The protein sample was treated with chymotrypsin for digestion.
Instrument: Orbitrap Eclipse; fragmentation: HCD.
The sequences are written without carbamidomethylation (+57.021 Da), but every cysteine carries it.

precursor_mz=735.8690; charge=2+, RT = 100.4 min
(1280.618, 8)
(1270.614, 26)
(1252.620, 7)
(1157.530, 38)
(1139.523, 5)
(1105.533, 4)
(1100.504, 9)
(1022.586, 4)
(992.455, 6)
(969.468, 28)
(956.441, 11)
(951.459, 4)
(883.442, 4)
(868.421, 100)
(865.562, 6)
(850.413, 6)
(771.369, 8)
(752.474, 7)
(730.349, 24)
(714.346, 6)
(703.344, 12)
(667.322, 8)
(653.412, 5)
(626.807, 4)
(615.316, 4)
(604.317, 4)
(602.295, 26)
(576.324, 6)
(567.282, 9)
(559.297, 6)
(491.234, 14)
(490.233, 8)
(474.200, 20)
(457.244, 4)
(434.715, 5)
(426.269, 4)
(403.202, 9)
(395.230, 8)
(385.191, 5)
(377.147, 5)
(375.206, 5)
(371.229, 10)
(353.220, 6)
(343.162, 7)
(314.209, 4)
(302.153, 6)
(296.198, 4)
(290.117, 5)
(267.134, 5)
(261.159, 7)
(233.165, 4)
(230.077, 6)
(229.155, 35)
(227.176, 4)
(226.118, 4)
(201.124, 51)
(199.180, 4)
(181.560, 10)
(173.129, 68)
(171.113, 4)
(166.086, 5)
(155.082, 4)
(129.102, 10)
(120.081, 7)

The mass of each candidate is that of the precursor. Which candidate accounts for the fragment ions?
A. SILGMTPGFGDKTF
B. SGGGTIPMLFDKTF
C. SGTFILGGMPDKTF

Answer: A
Matched b and y fragment ions: 15 for A, 3 for B and 3 for C.

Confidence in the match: very high, 99%
Peak labels:
- y8+, 868.421
- a2+, 173.129
- b2+, 201.124
- y11+, 1157.530
- y9+, 969.468
- y12+, 1270.614
- PGFGDK internal, 602.295
- PGFGD internal, 474.200
- b4+, 371.229
- y10+, 1100.504
- y5+, 567.282
- LGMT internal, 403.202
- y7+, 771.369
- y3+, 395.230
- Imm-F, 120.081
- y6+, 714.346
- b4-H2O+, 353.220
- y8-H2O+, 850.413
- LGM internal, 302.153
- y11-H2O+, 1139.523
- GFGD internal, 377.147
- GMT internal, 290.117
- y8++, 434.715
- y1+, 166.086
- y2+, 267.134
- LG internal, 171.113
- y9-H2O+, 951.459
- b3+, 314.209
- PG internal, 155.082
- b3-H2O+, 296.198
- y12-H2O++, 626.807
- IL-CO internal, 199.180
- IL internal, 227.176